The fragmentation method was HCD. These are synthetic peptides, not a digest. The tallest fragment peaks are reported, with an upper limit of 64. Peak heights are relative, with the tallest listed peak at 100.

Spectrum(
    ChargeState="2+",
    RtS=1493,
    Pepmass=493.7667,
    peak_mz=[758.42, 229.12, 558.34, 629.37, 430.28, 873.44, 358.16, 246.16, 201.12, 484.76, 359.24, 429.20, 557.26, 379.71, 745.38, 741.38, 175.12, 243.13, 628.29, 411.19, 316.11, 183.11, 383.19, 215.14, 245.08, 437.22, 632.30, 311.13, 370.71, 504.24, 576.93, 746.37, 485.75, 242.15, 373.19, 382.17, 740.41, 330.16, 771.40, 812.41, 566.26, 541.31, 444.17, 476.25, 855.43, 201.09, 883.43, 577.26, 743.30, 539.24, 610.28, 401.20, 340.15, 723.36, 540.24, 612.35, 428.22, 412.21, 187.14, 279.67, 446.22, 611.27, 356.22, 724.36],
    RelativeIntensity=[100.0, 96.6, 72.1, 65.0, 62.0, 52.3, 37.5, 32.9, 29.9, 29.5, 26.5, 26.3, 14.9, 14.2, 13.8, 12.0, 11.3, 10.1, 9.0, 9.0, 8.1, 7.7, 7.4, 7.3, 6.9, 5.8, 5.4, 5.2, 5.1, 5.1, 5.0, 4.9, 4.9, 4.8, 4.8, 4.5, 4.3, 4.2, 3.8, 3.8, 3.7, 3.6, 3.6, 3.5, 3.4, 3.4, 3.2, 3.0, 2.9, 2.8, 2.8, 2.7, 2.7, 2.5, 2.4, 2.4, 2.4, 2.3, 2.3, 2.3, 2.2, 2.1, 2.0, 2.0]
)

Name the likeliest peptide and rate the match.
LDEAQALAR
Confidence: 99%

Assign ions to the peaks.
y7 758.42 | b2 229.12 | y5 558.34 | y6 629.37 | y4 430.28 | y8 873.44 | b3 358.16 | y2 246.16 | a2 201.12 | precursor-H2O^2 484.76 | y3 359.24 | b4 429.20 | b5 557.26 | y7^2 379.71 | b7 741.38 | y1 175.12 | b6 628.29 | b4-H2O 411.19 | int. DEA 316.11 | int. DE 245.08 | y8^2 437.22 | y7-H2O^2 370.71 | y7-H2O 740.41 | a3 330.16 | b8 812.41 | y5-NH3 541.31 | int. DEAQ 444.17 | y8-H2O 855.43 | int. EA 201.09 | b5-H2O 539.24 | b6-H2O 610.28 | a4 401.20 | b3-H2O 340.15 | b7-H2O 723.36 | y6-NH3 612.35 | y8-H2O^2 428.22 | y5^2 279.67 | b6-NH3 611.27 | b7-NH3 724.36